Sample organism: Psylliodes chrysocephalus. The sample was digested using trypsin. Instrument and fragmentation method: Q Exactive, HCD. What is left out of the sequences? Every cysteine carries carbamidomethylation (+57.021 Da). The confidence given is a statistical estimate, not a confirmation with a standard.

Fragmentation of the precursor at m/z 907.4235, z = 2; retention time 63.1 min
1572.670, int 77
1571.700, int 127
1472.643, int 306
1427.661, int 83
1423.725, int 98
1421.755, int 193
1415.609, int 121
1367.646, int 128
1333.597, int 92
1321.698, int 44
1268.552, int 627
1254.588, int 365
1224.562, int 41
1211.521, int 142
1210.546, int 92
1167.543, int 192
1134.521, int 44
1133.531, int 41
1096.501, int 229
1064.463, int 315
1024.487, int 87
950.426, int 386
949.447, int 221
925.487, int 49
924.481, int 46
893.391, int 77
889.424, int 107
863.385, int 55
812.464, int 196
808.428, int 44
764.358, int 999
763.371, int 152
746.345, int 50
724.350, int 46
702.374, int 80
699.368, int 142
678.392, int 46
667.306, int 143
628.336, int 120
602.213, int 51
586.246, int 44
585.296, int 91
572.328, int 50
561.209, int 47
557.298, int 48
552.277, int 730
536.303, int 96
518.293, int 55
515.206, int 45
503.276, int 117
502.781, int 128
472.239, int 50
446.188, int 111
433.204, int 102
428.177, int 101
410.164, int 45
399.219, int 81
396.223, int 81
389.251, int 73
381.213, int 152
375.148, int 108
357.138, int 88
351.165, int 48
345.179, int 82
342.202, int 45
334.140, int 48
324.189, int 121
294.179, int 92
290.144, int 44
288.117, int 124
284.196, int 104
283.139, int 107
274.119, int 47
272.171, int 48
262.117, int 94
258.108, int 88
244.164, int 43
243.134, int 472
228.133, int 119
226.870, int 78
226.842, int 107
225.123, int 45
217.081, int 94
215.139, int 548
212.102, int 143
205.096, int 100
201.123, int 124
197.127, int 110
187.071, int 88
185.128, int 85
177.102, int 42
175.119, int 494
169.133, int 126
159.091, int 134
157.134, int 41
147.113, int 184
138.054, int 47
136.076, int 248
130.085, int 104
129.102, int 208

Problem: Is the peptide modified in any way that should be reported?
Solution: Yes. Modification entry: deamidation on N12.

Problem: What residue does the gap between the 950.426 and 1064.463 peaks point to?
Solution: gap=114.037; residue=asparagine (N); residue mass=114.043

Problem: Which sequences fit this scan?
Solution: EIVGFGFNGEPN[Deamidated]YVDR (firm, 99%)

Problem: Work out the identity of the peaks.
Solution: 764.36 = y6, 552.28 = y4, 1268.55 = y11, 215.14 = a2, 175.12 = y1, 243.13 = b2, 950.43 = y8, 1064.46 = y9, 1472.64 = y13, 136.08 = imm(Y), 381.21 = b4-H2O, 667.31 = y5, 1211.52 = y10, 1571.70 = y14, 324.19 = b3-H2O, 1415.61 = y12, 205.10 = GF internal, 262.12 = FN internal, 585.30 = b6-H2O, 187.07 = GE internal, 399.22 = b4, 893.39 = y7, 746.35 = y6-H2O, 225.12 = b2-H2O, 342.20 = b3, 290.14 = y2, 177.10 = GF-CO internal

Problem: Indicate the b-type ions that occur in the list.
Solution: b2, b3 and b4.

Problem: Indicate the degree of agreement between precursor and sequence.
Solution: The error is +0.3 ppm relative to the theoretical m/z of 907.4232.

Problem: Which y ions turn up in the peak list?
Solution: y1, y2, y4, y5, y6, y7, y8, y9, y10, y11, y12, y13 and y14.

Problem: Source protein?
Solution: Cytochrome c oxidase subunit 4 (PSYICH_LOCUS10883, A0A9P0D333), residues 38 to 53.